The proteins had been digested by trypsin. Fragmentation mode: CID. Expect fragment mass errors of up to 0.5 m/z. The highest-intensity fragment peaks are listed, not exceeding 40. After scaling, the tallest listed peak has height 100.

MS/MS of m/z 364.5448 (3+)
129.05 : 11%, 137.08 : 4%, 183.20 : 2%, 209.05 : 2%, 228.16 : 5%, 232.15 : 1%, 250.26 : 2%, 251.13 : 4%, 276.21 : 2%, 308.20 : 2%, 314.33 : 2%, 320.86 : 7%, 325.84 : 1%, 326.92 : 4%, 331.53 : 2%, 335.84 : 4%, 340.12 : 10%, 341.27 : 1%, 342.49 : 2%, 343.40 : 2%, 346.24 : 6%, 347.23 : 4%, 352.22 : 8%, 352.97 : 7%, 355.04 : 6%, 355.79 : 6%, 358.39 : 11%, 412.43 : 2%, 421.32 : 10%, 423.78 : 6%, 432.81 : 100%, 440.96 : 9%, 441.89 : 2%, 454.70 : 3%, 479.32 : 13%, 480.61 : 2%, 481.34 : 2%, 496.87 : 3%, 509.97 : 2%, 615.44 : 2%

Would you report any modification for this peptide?
No, none to report.

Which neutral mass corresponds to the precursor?
Applying (m/z − 1.00728) × 3 yields 1090.613 Da.

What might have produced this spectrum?
VKPSETFKR, 0.85

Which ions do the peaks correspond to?
b(2)+ 228.16; b(3)-NH3+ 308.20; b(4)+ 412.43; y(7)++ 432.81; y(8)++ 496.87

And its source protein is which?
Chaperone protein DnaJ (dnaJ, A6QHC2), residues 259 to 267.

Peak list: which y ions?
y7 and y8.

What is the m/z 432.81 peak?
m/z 432.81 = y(7)++; the last 7 residues (PSETFKR), charge 2+.

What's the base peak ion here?
The annotation at m/z 432.81 is y(7)++, which stands for the last 7 residues (PSETFKR), charge 2+.